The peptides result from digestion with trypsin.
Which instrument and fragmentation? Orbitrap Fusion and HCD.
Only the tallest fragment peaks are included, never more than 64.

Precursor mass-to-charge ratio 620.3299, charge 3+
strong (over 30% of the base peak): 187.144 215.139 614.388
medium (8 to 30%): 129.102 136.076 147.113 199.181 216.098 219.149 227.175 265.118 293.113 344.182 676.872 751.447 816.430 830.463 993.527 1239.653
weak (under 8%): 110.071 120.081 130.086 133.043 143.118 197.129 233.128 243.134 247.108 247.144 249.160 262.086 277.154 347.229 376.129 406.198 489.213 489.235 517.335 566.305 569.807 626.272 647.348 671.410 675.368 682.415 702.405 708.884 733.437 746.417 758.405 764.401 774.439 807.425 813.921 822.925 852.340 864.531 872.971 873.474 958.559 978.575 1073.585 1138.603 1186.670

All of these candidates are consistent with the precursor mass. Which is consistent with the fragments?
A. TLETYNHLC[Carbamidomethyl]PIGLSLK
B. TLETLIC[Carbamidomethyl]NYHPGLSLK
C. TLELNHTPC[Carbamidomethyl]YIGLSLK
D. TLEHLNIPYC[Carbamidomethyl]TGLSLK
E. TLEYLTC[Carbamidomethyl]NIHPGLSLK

(E)
Matched b and y ions per candidate: 7 for A, 10 for B, 7 for C, 7 for D and 15 for E.

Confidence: 0.99
Explained peaks:
a2 187.144
y6 614.388
b2 215.139
Y immonium 136.076
y7 751.447
y1-H2O 129.102
y1 147.113
int(EY-CO) 265.118
int(EY) 293.113
b3 344.182
y11 1239.653
y12 2+ 676.872
y14 2+ 822.925
y13 2+ 758.405
y10 2+ 569.807
y9 978.575
int(YL-CO) 249.160
y10 1138.603
y14-H2O 2+ 813.921
y1-NH3 130.086
y3 347.229
int(LE) 243.134
b4-H2O 489.235
y5 517.335
int(TC[Carbamidomethyl]) 262.086
y7-H2O 733.437
y8 864.531
int(YL) 277.154
int(LTC[Carbamidomethyl]N) 489.213
H immonium 110.071
C(cam) immonium 133.043
int(TC[Carbamidomethyl]N) 376.129
b2-H2O 197.129
int(LEY) 406.198
Another precursor seems to contribute: ILSQTEIDALVKEEAAK/3 at m/z 620.01, with b2 227.175, y6 675.368, y7 774.439, y9 958.559, y10 1073.585, y11 1186.670